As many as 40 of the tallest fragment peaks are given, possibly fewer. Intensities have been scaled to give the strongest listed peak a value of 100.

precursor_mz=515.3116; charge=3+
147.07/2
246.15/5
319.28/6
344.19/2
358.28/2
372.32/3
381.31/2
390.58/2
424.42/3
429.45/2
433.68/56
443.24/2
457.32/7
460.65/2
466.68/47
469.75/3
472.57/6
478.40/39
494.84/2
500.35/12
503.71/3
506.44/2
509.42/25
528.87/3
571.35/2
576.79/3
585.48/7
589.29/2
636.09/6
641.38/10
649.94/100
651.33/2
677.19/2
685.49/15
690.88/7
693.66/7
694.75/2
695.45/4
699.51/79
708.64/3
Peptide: (tmt)-RK(tmt)PDTIEVQ - firm
PTMs: a TMT 6/10/11-plex tag on the N-terminus and a TMT 6/10/11-plex tag on K2
Mass error: -0.4 ppm
Share of listed intensity explained: 77%
Backbone bonds with an ion: 6 of 8
Neutral mass: 1542.913 Da
Termini: one end was not made by the enzyme
Order not fixed by the main ion series: R1-K2, P3-D4
Ion assignments: 147.07 [y1], 246.15 [y2], 372.32 [b2²⁺], 433.68 [b7³⁺], 466.68 [b8³⁺], 478.40 [b4²⁺], 509.42 [prec-H2O³⁺], 528.87 [b5²⁺], 585.48 [b6²⁺], 589.29 [y5], 641.38 [b7-NH3²⁺ or b7-H2O²⁺], 649.94 [b7²⁺], 699.51 [b8²⁺]

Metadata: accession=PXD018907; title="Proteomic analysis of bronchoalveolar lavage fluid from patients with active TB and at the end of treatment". Source organism: Homo sapiens. Sample details: material: bronchoalveolar lavage fluid supernatant; mixed groups: active TB pretreatment and end of treatment in one TMT set; extract: albumin and IgG depleted, C18 StageTip fractionated peptides; fraction: fraction 4. The peptides come from proteins digested with trypsin. Setup: Orbitrap Fusion Lumos, CID. Fragment tolerance: 0.5 m/z.